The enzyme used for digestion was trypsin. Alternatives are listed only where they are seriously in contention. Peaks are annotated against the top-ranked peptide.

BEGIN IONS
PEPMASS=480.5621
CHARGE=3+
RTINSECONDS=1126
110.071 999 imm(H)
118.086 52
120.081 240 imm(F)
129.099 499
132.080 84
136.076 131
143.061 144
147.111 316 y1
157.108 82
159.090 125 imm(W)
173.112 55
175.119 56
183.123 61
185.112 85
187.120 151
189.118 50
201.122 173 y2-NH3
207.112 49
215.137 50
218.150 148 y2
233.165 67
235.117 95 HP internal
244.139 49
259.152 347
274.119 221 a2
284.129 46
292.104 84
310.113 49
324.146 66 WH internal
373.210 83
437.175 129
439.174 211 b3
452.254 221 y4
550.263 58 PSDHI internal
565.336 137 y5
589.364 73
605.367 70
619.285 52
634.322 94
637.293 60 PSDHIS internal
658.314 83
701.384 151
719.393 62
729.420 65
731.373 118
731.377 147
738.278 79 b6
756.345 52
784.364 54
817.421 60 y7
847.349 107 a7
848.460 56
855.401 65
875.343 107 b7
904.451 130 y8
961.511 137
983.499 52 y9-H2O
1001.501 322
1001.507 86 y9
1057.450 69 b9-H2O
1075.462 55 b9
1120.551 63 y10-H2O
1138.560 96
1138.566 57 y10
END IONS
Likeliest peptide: DWHPSDHISFAK
How sure: confident, 99%
Also possible: none
Formula: C66H90N18O19
Calculated mass: 1438.6630 Da
Precursor mass error: +1.0 ppm
Explained intensity: 49%
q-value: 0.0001